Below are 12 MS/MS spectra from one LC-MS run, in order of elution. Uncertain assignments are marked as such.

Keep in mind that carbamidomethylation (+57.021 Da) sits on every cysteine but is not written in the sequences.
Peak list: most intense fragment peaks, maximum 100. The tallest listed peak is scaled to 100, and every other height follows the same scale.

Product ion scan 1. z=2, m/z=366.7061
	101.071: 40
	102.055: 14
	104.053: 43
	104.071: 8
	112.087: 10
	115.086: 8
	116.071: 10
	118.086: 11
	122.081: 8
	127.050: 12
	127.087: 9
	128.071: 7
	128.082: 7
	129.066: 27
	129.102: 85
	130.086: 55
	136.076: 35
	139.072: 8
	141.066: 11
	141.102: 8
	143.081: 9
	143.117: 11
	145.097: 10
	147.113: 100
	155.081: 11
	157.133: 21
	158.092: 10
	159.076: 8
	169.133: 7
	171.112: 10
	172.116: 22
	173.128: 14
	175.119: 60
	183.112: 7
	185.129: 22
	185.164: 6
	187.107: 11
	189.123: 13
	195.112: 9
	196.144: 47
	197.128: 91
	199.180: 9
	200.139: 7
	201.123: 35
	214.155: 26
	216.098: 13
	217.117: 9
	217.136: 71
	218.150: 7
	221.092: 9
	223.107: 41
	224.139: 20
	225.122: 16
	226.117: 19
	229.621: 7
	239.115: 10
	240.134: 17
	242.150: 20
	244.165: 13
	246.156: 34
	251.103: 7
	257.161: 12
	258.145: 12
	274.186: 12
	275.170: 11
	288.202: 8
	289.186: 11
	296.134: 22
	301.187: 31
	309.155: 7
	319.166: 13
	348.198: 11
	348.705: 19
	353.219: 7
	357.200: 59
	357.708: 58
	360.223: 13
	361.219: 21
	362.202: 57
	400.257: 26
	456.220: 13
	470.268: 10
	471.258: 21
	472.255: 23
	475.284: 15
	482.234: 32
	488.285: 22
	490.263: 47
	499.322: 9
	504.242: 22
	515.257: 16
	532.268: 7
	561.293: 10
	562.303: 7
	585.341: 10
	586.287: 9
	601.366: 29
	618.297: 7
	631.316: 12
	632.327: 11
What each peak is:
immonium Q 101.071
immonium M 104.053
y1-H2O 129.102
y1-NH3 130.086
y1 147.113
y2-H2O 200.139
y2-NH3 201.123
a2 217.136
y2 218.150
y3 289.186
y6^2 301.187
y4 360.223
y5-NH3 471.258
y5 488.285
y6 601.366
Candidate: MLQAAAK
P(correct): 95%
Other possibilities: none close
Modified residues: none | Precursor error: -3.2 ppm | Cleavages seen: 6 of 6

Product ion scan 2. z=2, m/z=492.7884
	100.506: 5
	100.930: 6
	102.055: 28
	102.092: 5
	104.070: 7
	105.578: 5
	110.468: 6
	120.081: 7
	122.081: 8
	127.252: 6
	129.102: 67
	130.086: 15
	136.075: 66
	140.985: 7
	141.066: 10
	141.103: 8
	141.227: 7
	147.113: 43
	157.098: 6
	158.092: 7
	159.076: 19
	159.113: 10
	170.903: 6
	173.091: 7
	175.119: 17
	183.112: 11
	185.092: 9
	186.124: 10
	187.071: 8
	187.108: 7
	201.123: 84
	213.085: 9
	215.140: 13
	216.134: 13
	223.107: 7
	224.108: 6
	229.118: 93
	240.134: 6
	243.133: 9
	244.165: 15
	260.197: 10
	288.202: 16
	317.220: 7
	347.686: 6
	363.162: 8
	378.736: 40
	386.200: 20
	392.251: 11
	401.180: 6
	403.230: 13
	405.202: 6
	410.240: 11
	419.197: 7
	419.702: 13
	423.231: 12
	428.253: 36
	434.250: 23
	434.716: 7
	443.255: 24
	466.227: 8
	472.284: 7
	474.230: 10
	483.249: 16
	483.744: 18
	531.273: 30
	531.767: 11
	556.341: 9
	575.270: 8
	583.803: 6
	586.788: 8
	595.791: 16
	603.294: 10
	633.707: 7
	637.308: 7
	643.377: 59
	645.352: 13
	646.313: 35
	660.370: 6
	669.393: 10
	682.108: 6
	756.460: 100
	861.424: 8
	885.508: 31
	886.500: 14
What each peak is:
immonium E 102.055
y1-H2O 129.102
y1-NH3 130.086
y1 147.113
PS-CO internal 157.098
PS internal 185.092
a2 201.123
EI-CO internal 215.140
SK internal 216.134
b2 229.118
EI internal 243.133
y2 244.165
y7^2 378.736
y4-H2O 410.240
y4 428.253
y8-H2O^2 434.250
y8^2 443.255
y5 556.341
y6 643.377
y7 756.460
y8 885.508
Candidate: VEISKPSPK
P(correct): 98%
Other possibilities: none close
Modified residues: none | Precursor error: -2.9 ppm | Cleavages seen: 7 of 8

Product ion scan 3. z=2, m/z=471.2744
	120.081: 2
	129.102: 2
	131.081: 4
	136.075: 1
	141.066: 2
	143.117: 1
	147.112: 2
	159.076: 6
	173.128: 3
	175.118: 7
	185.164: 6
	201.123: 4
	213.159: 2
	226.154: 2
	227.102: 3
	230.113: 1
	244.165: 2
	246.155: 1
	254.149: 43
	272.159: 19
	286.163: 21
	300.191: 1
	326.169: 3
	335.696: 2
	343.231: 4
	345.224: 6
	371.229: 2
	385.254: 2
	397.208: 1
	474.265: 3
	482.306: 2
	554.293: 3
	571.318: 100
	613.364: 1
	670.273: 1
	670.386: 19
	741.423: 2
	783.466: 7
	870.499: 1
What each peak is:
a2 131.081
b2-H2O 141.066
b2 159.076
SI-CO internal 173.128
y1 175.118
IV-CO internal 185.164
SI internal 201.123
IV internal 213.159
PE internal 227.102
a3 244.165
y2 246.155
b3-H2O 254.149
b3 272.159
y5^2 286.163
SIV internal 300.191
VPE internal 326.169
y6^2 335.696
a4 343.231
y3 345.224
b4 371.229
PEVA internal 397.208
y4 474.265
y5-NH3 554.293
y5 571.318
y6 670.386
y7 783.466
y8 870.499
Candidate: ASIVPEVAR
P(correct): 90%
Other possibilities: none close
Modified residues: none | Precursor error: +0.1 ppm | Cleavages seen: 8 of 8

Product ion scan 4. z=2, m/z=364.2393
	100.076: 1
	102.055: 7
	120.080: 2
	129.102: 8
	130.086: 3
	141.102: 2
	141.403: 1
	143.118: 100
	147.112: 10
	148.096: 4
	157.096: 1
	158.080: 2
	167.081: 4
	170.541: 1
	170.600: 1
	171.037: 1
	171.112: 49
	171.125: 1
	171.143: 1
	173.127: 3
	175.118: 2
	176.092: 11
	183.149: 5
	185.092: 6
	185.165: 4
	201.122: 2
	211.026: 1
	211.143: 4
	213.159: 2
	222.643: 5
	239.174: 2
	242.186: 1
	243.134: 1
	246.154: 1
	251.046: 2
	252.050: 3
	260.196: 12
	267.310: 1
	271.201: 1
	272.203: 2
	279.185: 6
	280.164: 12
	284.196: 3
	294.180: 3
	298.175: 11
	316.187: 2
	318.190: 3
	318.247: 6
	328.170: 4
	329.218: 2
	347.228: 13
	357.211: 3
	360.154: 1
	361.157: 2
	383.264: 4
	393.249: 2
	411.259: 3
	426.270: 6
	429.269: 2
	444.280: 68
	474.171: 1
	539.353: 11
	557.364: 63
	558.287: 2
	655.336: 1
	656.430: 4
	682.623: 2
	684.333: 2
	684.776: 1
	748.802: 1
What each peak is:
y1-H2O 129.102
y1-NH3 130.086
a2 143.118
y1 147.112
PS-CO internal 157.096
PS-H2O internal 167.081
b2 171.112
SL-CO internal 173.127
LP-CO internal 183.149
PS internal 185.092
VL-CO internal 185.165
SL internal 201.122
LP internal 211.143
VL internal 213.159
y4^2 222.643
y2-H2O 242.186
y2 260.196
y5^2 279.185
LPS-H2O internal 280.164
b3 284.196
LPS internal 298.175
y3-H2O 329.218
y3 347.228
LPSL internal 411.259
y4-H2O 426.270
y4 444.280
y5-H2O 539.353
y5 557.364
y6 656.430
Candidate: AVLPSLK
P(correct): 90%
Other possibilities: none close
Modified residues: none | Precursor error: +0.1 ppm | Cleavages seen: 6 of 6

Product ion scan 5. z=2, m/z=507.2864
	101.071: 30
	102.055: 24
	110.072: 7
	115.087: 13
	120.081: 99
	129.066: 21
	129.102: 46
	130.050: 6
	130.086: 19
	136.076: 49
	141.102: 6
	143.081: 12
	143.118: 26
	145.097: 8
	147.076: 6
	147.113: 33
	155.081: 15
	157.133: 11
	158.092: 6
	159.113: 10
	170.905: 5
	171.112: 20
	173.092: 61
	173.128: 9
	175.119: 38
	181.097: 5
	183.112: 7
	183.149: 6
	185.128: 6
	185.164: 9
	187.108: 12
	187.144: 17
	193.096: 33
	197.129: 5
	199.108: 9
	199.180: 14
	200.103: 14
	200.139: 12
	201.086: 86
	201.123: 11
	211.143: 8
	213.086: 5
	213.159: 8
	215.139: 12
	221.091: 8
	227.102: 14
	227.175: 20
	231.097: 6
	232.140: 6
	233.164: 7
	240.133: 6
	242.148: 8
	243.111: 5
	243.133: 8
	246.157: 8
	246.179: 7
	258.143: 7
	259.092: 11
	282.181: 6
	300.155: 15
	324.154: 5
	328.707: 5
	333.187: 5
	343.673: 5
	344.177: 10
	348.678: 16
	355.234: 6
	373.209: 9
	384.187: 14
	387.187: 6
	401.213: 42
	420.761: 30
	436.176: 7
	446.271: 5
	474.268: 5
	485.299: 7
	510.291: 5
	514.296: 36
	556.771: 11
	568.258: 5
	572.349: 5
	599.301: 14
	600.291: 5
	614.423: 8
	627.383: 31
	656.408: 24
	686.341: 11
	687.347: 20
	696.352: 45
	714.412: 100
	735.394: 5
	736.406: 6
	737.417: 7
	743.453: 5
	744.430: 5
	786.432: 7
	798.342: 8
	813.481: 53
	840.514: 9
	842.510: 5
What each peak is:
immonium E 102.055
y1-NH3 158.092
a2 173.092
y1 175.119
b2 201.086
b3 300.155
y3-NH3 384.187
b4 387.187
y3 401.213
y4 514.296
y5 627.383
y6 714.412
y7 813.481
Candidate: AEVSLLPER
P(correct): 90%
Other possibilities: none close
Modified residues: none | Precursor error: +2.9 ppm | Cleavages seen: 6 of 8

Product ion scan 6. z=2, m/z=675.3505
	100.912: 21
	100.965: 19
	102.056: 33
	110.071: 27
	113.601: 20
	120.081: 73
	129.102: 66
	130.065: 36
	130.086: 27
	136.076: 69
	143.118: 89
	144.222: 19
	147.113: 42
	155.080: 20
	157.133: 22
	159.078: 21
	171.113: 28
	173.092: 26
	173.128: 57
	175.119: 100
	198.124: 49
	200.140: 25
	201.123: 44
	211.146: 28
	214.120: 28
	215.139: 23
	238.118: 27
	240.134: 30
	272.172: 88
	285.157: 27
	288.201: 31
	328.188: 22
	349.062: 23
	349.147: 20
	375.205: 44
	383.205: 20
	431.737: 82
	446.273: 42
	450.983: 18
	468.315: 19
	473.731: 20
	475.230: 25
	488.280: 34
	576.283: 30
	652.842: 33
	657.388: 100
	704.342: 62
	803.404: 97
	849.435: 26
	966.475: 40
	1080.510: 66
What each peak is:
y1-H2O 129.102
y1-NH3 130.086
immonium Y 136.076
a2 143.118
y1 147.113
b2 171.113
y3 375.205
y8-NH3^2 475.230
y5 576.283
y6 704.342
y7 803.404
y8 966.475
y9 1080.510
Candidate: LGVNYVQSNPMK
P(correct): 98%
Other possibilities: none close
Modified residues: none | Precursor error: +4.1 ppm | Cleavages seen: 8 of 11

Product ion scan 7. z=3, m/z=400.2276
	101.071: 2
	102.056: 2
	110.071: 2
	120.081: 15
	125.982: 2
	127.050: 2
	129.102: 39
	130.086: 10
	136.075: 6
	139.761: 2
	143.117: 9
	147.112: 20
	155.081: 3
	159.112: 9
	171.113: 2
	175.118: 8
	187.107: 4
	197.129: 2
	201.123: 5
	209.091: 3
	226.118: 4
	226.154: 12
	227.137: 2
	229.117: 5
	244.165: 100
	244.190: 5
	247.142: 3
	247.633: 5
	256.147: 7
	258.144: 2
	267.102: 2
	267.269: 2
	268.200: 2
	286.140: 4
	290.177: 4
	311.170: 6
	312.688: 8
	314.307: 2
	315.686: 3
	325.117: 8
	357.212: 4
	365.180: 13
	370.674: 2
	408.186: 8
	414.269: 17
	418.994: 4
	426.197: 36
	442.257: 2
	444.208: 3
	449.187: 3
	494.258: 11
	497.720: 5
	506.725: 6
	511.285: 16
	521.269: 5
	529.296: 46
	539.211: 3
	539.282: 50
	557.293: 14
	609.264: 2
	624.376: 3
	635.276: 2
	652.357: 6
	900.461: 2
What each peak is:
a1 102.056
y1-H2O 129.102
y1-NH3 130.086
GL-CO internal 143.117
y1 147.112
GL internal 171.113
DL-CO internal 201.123
y2-H2O 226.154
y2-NH3 227.137
DL internal 229.117
y2 244.165
y5-H2O^2 256.147
IDG internal 286.140
b3-H2O 311.170
y6-H2O^2 312.688
y10^3 357.212
y4 414.269
b4-H2O 426.197
b4 444.208
y5-H2O 511.285
y5 529.296
b5-H2O 539.282
b5 557.293
y6-H2O 624.376
Candidate: EAKDLIDGLPK
P(correct): 98%
Other possibilities: none close
Modified residues: none | Precursor error: +0.4 ppm | Cleavages seen: 7 of 10

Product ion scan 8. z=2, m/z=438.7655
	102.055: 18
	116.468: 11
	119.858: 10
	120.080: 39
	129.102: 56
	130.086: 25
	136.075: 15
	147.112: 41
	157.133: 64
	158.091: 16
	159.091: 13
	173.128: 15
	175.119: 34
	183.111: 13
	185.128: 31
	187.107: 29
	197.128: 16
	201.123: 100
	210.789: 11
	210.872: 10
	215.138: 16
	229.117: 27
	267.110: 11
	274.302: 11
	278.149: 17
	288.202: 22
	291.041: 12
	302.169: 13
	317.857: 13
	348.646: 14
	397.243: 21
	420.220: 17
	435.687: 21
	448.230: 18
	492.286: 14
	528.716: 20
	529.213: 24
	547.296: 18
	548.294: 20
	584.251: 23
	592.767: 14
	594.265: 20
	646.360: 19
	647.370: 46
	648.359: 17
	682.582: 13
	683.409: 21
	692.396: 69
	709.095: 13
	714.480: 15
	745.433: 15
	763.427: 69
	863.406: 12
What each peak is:
y1-H2O 129.102
y1-NH3 130.086
y1 147.112
a2 157.133
b2 185.128
y2 278.149
SLT internal 302.169
y4 492.286
y6 692.396
y7-H2O 745.433
y7 763.427
Candidate: IASLTLMK
P(correct): 80%
Other possibilities: none close

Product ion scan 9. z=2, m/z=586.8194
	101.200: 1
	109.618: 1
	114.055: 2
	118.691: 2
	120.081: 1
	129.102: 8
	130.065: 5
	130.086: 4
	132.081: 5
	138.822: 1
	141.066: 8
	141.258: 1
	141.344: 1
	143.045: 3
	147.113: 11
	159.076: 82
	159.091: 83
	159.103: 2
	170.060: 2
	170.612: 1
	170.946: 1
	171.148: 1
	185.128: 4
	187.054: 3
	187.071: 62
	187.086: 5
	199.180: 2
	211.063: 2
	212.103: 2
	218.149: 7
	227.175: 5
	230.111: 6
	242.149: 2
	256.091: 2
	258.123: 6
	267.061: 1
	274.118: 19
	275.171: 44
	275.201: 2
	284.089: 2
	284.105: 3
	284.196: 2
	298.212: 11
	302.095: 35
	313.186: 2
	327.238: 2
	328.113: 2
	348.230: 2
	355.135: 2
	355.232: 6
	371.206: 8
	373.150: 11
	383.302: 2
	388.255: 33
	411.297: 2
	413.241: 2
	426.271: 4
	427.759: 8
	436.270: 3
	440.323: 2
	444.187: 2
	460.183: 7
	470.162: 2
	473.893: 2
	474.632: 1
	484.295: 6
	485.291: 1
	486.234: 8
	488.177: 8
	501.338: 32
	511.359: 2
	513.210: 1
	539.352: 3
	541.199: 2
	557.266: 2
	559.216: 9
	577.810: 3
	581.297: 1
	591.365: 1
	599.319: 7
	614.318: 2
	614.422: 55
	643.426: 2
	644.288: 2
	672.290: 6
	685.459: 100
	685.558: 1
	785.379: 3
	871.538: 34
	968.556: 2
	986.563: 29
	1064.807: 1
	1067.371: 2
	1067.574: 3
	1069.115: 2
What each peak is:
y1-H2O 129.102
y1-NH3 130.086
y1 147.113
a2 159.076
immonium W 159.091
AL internal 185.128
b2 187.071
LL-CO internal 199.180
y2 218.149
LL internal 227.175
IGA internal 242.149
WA internal 258.123
y3 275.171
b3-H2O 284.089
LIG internal 284.196
ALL internal 298.212
b3 302.095
LIGA internal 355.232
WAL internal 371.206
ADW internal 373.150
y4 388.255
ALLI internal 411.297
y8-NH3^2 427.759
y8^2 436.270
ADWA internal 444.187
a4 460.183
b4-H2O 470.162
DWAL internal 486.234
b4 488.177
y5 501.338
b5-H2O 541.199
b5 559.216
p-H2O^2 577.810
y6 614.422
y7 685.459
b7 785.379
y8 871.538
y9-H2O 968.556
y9 986.563
Candidate: DADWALLIGAK
P(correct): 90%
Other possibilities: none close
Modified residues: none | Precursor error: +0.4 ppm | Cleavages seen: 9 of 10

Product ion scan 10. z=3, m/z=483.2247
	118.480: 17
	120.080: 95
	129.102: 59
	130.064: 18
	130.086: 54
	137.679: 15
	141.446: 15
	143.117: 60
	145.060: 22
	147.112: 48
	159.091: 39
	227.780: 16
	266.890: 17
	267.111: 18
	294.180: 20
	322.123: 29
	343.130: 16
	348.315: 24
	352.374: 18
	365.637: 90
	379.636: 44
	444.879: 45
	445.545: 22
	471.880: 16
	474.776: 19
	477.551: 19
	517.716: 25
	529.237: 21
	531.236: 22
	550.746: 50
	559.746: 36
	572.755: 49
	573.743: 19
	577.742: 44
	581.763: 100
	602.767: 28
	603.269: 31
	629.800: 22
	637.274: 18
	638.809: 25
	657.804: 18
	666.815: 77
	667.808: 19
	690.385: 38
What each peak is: -
Candidate: unknown

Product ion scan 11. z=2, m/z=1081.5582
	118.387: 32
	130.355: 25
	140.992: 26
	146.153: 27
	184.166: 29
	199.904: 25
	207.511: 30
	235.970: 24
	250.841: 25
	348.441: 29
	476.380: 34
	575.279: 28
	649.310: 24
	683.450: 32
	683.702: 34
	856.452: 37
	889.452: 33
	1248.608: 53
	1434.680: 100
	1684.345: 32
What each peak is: -
Candidate: unidentified

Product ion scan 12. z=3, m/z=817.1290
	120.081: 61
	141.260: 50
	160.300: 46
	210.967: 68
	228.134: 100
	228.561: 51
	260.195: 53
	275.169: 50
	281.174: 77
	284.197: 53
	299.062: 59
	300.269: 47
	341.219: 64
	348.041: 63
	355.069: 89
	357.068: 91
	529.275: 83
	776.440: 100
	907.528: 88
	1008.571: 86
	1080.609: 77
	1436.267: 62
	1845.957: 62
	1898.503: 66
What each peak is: -
Candidate: unidentified

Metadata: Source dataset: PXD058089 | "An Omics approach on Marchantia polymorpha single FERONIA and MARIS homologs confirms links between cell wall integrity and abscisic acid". The specimen is from Marchantia polymorpha. Recorded for this sample: run type: fraction series; material: thallus with rhizoids; pooled conditions: Tak-1, Tak-2, Mpfer-1, Mpmri-1; extract: strong cation exchange fractionation; fraction: SCX fraction 6. For digestion, trypsin was used. Note that the data were acquired on Q Exactive Plus with HCD fragmentation.